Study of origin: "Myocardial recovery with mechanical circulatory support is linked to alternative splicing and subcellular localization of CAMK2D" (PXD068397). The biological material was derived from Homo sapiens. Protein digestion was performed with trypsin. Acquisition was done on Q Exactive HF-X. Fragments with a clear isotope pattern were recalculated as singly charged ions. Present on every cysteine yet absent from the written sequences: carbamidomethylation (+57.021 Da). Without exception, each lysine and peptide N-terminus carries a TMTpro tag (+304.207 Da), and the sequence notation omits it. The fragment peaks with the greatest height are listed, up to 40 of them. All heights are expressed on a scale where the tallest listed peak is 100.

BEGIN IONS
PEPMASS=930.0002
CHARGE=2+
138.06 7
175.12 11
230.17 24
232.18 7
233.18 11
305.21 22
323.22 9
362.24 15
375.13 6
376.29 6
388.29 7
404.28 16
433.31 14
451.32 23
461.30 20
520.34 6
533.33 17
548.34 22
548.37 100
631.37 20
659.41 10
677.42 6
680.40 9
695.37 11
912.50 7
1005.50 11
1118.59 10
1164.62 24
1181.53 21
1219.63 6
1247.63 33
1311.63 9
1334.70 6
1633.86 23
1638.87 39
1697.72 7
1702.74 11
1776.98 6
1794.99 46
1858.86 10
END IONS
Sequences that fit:
#1 GVSM[Oxidation]PNM[Dioxidation]LEPK - very likely, 85%
Theoretical neutral mass: 1857.9826 Da; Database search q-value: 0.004; Source protein: Actin-binding LIM protein 1 (ABLIM1, O14639); Protein positions: 704-714; Neutral mass: 1857.986 Da
Annotation: 305.21 is intact tag | 362.24 is b1 | 375.13 is PNM[Dioxidation] internal | 433.31 is a2 | 451.32 is y1 | 461.30 is b2 | 520.34 is a3 | 548.34 is b3 | 548.37 is y2 | 631.37 is b4-CH4SO | 659.41 is y3-H2O | 677.42 is y3 | 695.37 is b4 | 1005.50 is b7-CH4SO | 1118.59 is b8-CH4SO | 1164.62 is y7 | 1247.63 is b9-CH4SO | 1311.63 is b9 | 1334.70 is y9-CH4SO